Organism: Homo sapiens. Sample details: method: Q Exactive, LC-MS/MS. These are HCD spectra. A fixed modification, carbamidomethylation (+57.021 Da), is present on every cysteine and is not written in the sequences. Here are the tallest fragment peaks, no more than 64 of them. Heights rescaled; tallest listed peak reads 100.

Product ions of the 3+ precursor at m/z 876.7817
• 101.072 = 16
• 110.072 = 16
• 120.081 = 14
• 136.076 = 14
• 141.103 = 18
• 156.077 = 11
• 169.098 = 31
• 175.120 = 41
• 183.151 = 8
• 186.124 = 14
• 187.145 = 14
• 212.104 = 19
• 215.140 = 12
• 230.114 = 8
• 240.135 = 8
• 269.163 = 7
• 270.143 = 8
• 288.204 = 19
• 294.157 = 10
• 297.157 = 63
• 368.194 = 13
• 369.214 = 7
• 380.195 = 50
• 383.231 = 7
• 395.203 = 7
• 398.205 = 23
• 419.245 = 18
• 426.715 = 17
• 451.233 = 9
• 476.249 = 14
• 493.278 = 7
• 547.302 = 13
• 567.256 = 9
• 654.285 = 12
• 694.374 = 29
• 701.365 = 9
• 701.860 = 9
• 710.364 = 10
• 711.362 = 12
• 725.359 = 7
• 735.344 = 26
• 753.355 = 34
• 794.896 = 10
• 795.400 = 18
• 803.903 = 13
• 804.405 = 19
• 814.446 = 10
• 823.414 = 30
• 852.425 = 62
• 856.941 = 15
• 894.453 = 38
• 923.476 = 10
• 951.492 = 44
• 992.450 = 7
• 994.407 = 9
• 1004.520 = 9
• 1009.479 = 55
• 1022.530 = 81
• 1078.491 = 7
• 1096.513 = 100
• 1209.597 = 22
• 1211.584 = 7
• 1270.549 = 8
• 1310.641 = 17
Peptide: GVHTGDSVVVAPAQTLSN(deam)AEFQMLR - near certain
Chemical formula: C113H182N32O38S
Error: +8.3 ppm
Share of listed intensity explained: 83%
Taxon: Homo sapiens
Peak identities: 175.120 y1, 288.204 y2, 419.245 y3, 547.302 y4, 694.374 y5, 823.414 y6, 894.453 y7, 1009.479 y8, 1096.513 y9, 1209.597 y10, 1310.641 y11, 803.903 y14²⁺, 294.157 b3, 395.203 b4, 567.256 b6, 654.285 b7, 753.355 b8, 852.425 b9, 426.715 b9²⁺, 951.492 b10, 476.249 b10²⁺, 1022.530 b11, 710.364 b15²⁺, 992.450 y8-NH3, 794.896 y14-H2O²⁺, 735.344 b8-H2O, 1004.520 b11-H2O, 701.365 b15-H2O²⁺, 701.860 b15-NH3²⁺, 725.359 a8, 141.103 internal AP-CO, 169.098 internal AP, 187.145 internal TL-CO, 212.104 internal QT-H2O, 215.140 internal TL, 230.114 internal QT, 240.135 internal APA, 297.157 internal PAQ, 368.194 internal APAQ, 398.205 internal PAQT, 101.072 imm Q, 110.072 imm H, 120.081 imm F, 795.400 y14-H2O²⁺ 13C, 804.405 y14²⁺ 13C